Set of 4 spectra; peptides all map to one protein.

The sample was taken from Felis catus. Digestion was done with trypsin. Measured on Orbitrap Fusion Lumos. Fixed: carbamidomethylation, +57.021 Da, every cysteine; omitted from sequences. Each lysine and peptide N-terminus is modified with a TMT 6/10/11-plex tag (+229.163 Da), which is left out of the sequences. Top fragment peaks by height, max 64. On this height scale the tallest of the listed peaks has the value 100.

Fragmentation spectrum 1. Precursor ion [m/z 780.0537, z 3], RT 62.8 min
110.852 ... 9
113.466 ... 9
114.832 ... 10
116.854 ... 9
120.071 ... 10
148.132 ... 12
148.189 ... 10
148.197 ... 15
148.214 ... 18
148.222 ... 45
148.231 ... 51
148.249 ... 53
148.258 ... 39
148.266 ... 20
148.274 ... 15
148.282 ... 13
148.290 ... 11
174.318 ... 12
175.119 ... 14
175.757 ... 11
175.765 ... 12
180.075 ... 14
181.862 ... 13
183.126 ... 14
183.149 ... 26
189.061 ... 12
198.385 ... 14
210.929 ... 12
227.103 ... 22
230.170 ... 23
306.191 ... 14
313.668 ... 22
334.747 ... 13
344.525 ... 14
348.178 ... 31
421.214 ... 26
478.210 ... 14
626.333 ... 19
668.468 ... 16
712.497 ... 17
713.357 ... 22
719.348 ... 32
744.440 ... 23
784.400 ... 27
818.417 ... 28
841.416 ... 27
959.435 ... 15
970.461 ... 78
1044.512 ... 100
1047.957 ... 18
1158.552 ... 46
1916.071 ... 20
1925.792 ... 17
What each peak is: 175.119 y1 +R, 719.348 y5, 818.417 y6 +V, 1044.512 y8 +PE, 1158.552 y9 +N, 626.333 b3 +HCV, 313.668 b3^2, 713.357 b4 +S, 784.400 b5 +A, 841.416 b6 +G, 421.214 b6^2, 970.461 b7 +E, 348.178 b4-18^2, 230.170 tag ion
Candidate: HCVSAGEPINPEVTEQWR
Confidence in the match: firm

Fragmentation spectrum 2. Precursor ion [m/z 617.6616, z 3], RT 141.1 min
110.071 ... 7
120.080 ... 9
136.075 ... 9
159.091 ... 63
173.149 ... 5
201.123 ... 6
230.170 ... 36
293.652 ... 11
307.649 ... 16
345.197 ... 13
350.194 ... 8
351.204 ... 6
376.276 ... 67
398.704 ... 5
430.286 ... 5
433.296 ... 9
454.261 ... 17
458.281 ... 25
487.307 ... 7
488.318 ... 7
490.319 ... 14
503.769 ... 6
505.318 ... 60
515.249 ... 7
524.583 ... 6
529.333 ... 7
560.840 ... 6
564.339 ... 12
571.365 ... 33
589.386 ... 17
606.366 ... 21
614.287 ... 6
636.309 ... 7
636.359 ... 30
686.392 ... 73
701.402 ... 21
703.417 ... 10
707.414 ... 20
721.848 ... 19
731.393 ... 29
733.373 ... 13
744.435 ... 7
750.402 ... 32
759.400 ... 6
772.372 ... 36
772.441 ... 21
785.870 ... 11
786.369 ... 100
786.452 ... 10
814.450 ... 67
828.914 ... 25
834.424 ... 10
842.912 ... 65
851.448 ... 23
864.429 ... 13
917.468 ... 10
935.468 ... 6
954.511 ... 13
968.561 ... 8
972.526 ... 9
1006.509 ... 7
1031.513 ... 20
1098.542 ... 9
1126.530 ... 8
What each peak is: 376.276 y1 +K, 505.318 y2 +E, 636.359 y3 +M, 750.402 y4 +N, 851.448 y5 +T, 345.197 b1 +D, 458.281 b2 +I, 571.365 b3 +L, 686.392 b4 +D, 814.450 b5 +Q, 487.307 y2-18, 733.373 y4-17, 834.424 y5-17, 430.286 a2, 786.452 a5, 159.091 immonium W, 230.170 tag ion
Candidate: DILDQWTNMEK
Confidence in the match: firm

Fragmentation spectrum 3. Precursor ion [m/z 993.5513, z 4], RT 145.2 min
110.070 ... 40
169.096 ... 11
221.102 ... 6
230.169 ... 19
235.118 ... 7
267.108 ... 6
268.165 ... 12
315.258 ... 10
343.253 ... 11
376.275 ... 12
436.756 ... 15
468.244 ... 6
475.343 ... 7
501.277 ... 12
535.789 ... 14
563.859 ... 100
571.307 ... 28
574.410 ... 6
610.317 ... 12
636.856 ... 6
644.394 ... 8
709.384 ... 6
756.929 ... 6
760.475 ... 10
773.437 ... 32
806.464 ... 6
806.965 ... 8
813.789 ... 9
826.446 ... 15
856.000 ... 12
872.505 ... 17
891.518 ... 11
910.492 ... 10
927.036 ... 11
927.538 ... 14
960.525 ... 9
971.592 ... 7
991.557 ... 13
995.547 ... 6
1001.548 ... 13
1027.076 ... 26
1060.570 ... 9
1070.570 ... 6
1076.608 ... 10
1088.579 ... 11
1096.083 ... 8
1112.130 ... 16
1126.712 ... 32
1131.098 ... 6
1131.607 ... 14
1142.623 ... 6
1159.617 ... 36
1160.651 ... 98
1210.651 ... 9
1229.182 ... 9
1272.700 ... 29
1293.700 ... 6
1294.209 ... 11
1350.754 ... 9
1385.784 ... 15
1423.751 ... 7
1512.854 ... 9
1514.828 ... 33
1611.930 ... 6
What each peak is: 376.275 y1 +K, 475.343 y2 +V, 574.410 y3 +V, 760.475 y5 +GE, 1126.712 y8 +PIR, 563.859 y8^2, 1512.854 y12, 756.929 y12^2, 1611.930 y13 +V, 806.464 y13^2, 856.000 y14^2 +V, 891.518 y15^2 +A, 927.036 y16^2 +A, 991.557 y17^2 +E, 1027.076 y18^2 +A, 1076.608 y19^2 +V, 1112.130 y20^2 +A, 1160.651 y21^2 +P, 1229.182 y22^2 +H, 1293.700 y23^2 +E, 343.253 b1 +I, 644.394 b4 +GPF, 773.437 b5 +E, 872.505 b6 +V, 1001.548 b7 +E, 1088.579 b8 +S, 1159.617 b9 +A, 1272.700 b10 +L, 1385.784 b11 +I, 1514.828 b12 +E, 826.446 b13^2 +H, 910.492 b15^2 +PA, 995.547 b17^2 +VA, 1131.098 b20^2 +EAA, 1070.570 b8-18, 315.258 a1, 169.096 internal-PA, 235.118 internal-HP, 267.108 internal-EH, 268.165 internal-PAV, 468.244 internal-PAVAE, 110.070 immonium H, 230.169 tag ion, 806.965 y13^2 M+1, 927.538 y16^2 M+1, 1131.607 b20^2 M+1, 1294.209 y23^2 M+1
Candidate: IGPFEVESALIEHPAVAEAAVVSSPDPIRGEVVK
Confidence in the match: firm

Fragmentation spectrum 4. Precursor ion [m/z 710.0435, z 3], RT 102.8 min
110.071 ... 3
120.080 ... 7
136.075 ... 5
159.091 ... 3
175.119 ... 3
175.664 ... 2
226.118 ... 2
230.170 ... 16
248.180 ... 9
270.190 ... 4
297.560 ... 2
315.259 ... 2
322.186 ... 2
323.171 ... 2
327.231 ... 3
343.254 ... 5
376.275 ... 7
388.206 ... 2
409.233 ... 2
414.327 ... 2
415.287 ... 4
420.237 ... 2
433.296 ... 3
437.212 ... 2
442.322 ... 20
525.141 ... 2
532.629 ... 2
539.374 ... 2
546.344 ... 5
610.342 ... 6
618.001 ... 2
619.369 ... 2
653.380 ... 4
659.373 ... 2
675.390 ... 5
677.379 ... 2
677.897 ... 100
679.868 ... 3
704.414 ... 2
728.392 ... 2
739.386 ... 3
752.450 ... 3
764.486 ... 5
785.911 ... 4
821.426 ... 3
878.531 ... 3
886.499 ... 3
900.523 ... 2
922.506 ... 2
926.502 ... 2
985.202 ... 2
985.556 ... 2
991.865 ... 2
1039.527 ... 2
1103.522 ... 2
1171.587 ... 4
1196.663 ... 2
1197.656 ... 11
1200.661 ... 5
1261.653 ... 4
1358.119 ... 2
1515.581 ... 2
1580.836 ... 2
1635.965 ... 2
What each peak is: 376.275 y1 +K, 610.342 y3 +SM(ox), 739.386 y4 +E, 1103.522 y7 +SNY, 343.254 b1 +I, 442.322 b2 +V, 539.374 b3 +P, 764.486 b5 +PQ, 878.531 b6 +N, 546.344 y3-64, 675.390 y4-64, 1039.527 y7-64, 315.259 a1, 414.327 a2, 323.171 internal-PPQ, 437.212 internal-PPQN, 120.080 immonium F, 136.075 immonium Y, 230.170 tag ion
Candidate: IVPPQNFSNYESM(ox)K
Confidence in the match: firm

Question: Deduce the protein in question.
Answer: medium-chain acyl-CoA ligase (ACSM3, A0ABI7Z2V9).

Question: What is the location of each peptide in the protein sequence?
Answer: IVPPQNFSNYESMK (34-47), DILDQWTNMEK (63-73), HCVSAGEPINPEVTEQWR (348-365), IGPFEVESALIEHPAVAEAAVVSSPDPIRGEVVK (488-521).

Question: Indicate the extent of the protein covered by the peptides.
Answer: 77 of 623 residues covered (12%).